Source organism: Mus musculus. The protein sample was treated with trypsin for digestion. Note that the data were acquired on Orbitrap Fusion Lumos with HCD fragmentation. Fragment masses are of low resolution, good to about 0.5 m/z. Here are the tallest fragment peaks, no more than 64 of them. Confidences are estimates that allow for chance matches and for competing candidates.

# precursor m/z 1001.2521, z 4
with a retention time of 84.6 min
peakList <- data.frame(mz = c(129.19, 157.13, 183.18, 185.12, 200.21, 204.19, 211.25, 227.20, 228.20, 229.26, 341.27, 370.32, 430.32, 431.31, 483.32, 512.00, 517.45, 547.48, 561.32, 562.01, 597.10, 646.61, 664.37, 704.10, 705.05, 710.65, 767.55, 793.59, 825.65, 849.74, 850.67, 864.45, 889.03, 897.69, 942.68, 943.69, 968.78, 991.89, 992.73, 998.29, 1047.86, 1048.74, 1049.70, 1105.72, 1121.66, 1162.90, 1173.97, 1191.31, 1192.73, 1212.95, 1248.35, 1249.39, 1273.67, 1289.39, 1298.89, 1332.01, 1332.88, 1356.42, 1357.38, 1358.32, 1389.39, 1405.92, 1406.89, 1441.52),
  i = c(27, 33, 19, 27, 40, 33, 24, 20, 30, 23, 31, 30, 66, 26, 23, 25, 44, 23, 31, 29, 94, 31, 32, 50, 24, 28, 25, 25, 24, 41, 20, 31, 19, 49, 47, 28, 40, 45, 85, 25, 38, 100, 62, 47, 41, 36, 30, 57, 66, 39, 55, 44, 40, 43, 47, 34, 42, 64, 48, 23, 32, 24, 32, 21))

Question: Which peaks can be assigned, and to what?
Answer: 1048.74 y18²⁺, 597.10 b12²⁺, 430.32 y4, 1192.73 b12, 1356.42 y24²⁺, 1191.31 y21²⁺, 1248.35 y22²⁺, 704.10 b14²⁺, 897.69 b18²⁺, 942.68 y16²⁺, 1298.89 y23²⁺, 517.45 y5, 849.74 y14²⁺, 1121.66 b11, 1162.90 y20²⁺, 204.19 y2, 157.13 a2, 664.37 y6, 1406.89 b14, 561.32 b11²⁺, 864.45 y8 or b8, 646.61 b13²⁺, 370.32 b4, 1173.97 y32³⁺, 710.65 y12²⁺, 185.12 b2, 129.19 y1-H2O, 431.31 y4+i, 512.00 b10²⁺, 767.55 b7, 1405.92 y25²⁺, 483.32 b5, 1441.52 y26²⁺

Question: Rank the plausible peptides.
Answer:
1. SPGQLQRPTGVAVDTNGDIIVADYDNRWVSIFSPEGK (confident)

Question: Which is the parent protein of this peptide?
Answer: Tripartite motif-containing protein 3 (Trim3, Q9R1R2), residues 529 to 565.

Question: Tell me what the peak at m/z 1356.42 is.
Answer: m/z 1356.42 = y24²⁺; the last 24 residues (DTNGDIIVADYDNRWVSIFSPEGK), charge 2+.

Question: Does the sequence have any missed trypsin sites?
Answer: 1 in total, after R27.